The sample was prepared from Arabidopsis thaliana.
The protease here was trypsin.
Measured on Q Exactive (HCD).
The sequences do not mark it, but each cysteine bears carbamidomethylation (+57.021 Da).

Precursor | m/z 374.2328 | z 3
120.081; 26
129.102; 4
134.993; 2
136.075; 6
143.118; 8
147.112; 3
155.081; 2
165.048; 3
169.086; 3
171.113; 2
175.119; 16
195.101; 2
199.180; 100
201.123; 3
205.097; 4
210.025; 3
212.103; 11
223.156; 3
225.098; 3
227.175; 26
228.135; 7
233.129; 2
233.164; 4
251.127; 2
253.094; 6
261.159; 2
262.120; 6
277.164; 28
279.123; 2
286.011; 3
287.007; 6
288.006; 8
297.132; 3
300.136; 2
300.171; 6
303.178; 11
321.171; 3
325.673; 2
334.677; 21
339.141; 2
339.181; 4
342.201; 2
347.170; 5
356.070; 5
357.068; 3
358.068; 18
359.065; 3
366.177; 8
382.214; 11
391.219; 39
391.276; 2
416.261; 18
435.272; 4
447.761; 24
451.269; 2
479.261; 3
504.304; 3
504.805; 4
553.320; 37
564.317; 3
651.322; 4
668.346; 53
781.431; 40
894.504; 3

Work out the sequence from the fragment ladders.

The precursor has m/z 374.2328 and charge 3+, which gives a neutral mass of 1119.677 Da.

The y ions, taken from the C-terminus, build up from water plus a proton (19.018):
y1 175.119: +156.101 = R
y2 303.178: +128.059 = Q
y3 416.261: +113.083 = L/I
y4 553.320: +137.059 = H
y5 668.346: +115.026 = D
y6 781.431: +113.085 = L/I
Gap between the last y ion and the whole peptide (MH+): 339.25 = residues not identified by this step

What the steps support is <gap 339.25>LDHLQR; they leave the rest open. L is written for L/I.

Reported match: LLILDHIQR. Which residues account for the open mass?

LLI accounts for the 339.25 gap (calc. 339.252).
Calculated mass 1119.676 Da; observed 1119.677 Da.

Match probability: 0.99
Annotation: a2 199.180, y5 668.346, y6 781.431, y6++ 391.219, y4 553.320, y4++ 277.164, b2 227.175, y7++ 447.761, y5++ 334.677, y3 416.261, y1 175.119, y2 303.178, y6-H2O++ 382.214, int LDH 366.177, int DH 253.094, y5-NH3 651.322, y8++ iso1 504.805, y8++ 504.304, int ILDH 479.261, int DH-CO 225.098, int ILD 342.201, y5-H2O++ 325.673